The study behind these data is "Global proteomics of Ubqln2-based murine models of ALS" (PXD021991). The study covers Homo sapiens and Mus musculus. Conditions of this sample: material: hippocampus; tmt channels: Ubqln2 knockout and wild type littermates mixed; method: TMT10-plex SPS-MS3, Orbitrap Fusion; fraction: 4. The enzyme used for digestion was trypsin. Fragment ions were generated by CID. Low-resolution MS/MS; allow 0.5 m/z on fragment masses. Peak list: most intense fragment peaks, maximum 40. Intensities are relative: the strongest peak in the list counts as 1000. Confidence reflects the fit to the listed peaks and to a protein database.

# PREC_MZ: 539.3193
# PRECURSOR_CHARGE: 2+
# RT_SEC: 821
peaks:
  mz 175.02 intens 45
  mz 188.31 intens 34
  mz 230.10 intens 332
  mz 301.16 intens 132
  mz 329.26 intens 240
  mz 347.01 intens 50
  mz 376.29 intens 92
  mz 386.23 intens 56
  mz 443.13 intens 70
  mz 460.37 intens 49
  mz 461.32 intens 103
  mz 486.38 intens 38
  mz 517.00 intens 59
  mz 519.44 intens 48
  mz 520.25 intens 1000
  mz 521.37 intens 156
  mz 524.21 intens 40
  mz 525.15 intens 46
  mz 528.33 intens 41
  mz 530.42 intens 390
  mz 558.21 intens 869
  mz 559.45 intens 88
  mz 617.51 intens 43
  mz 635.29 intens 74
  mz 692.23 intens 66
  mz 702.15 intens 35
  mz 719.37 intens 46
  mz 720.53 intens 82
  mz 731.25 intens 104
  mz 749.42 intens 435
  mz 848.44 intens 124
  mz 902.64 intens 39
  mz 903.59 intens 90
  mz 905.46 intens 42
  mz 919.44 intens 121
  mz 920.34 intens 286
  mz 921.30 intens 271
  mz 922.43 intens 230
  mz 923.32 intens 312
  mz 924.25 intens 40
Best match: (tmt)-VGGN(deam)GSK(tmt) (prob. 99%)
Chemical formula: C40[13C]8H82N10[15N]2O15; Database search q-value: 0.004; Observed mass: 1076.624 Da; Residues whose order the peaks leave open: G5-S6
Labelled peaks: {"376.29": "y_1", "520.25": "y_3", "635.29": "y_4", "692.23": "y_5", "749.42": "y_6", "329.26": "b_1", "386.23": "b_2", "443.13": "b_3", "558.21": "b_4", "702.15": "b_6", "731.25": "y_6-H2O", "301.16": "a_1", "530.42": "p-H2O++", "521.37": "y_3 M+1"}